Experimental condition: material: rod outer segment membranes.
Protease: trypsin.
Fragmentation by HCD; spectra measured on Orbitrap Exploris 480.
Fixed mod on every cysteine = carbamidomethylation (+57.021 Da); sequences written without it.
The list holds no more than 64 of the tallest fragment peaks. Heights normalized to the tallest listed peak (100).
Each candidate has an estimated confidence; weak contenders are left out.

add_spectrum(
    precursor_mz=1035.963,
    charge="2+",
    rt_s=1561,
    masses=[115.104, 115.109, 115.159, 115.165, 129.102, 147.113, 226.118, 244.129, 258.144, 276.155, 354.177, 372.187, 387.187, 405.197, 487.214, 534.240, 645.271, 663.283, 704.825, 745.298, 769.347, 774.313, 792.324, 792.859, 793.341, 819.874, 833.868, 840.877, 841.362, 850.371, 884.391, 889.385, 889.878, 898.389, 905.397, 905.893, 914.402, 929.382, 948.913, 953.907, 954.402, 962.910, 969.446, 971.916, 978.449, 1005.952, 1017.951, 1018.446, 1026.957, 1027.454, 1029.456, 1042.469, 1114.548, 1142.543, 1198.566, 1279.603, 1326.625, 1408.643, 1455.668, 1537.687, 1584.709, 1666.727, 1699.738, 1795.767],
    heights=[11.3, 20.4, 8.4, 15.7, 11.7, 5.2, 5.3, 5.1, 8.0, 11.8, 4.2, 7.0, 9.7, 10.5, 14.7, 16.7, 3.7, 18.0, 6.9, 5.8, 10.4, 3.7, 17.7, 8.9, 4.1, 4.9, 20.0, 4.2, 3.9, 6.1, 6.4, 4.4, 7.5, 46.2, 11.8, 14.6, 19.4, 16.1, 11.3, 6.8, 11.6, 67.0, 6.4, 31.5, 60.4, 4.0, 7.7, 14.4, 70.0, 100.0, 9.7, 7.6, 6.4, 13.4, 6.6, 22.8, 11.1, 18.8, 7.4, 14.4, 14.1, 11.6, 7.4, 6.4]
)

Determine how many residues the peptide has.
Peptide length = 16 residues.

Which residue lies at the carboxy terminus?
Residue: lysine (K).

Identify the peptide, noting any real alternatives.
#1 DKQDEEQRLHEEEEEK (99%)

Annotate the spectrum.
y1 = 147.113 | y2 = 276.155 | y3 = 405.197 | y4 = 534.240 | y5 = 663.283 | y6 = 792.324 | y7 = 929.382 | y8 = 1042.469 | y9 = 1198.566 | y10 = 1326.625 | y11 = 1455.668 | y12 = 1584.709 | y12 2+ = 792.859 | y13 = 1699.738 | y13 2+ = 850.371 | y14 2+ = 914.402 | y15 2+ = 978.449 | b2 = 244.129 | b3 = 372.187 | b4 = 487.214 | b6 = 745.298 | b8 = 1029.456 | b9 = 1142.543 | b10 = 1279.603 | b11 = 1408.643 | b11 2+ = 704.825 | b12 = 1537.687 | b12 2+ = 769.347 | b13 = 1666.727 | b13 2+ = 833.868 | b14 = 1795.767 | b14 2+ = 898.389 | b15 2+ = 962.910 | y1-H2O = 129.102 | y2-H2O = 258.144 | y3-H2O = 387.187 | y5-H2O = 645.271 | y6-H2O = 774.313 | y13-H2O 2+ = 841.362 | y14-H2O 2+ = 905.397 | y14-NH3 2+ = 905.893 | y15-H2O 2+ = 969.446 | b2-H2O = 226.118 | b3-H2O = 354.177 | b14-H2O 2+ = 889.385 | b14-NH3 2+ = 889.878 | b15-H2O 2+ = 953.907 | b15-NH3 2+ = 954.402 | a9 = 1114.548 | parent-H2O 2+ = 1026.957 | parent-NH3 2+ = 1027.454

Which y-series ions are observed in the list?
y1, y2, y3, y4, y5, y6, y7, y8, y9, y10, y11, y12, y13, y14 and y15.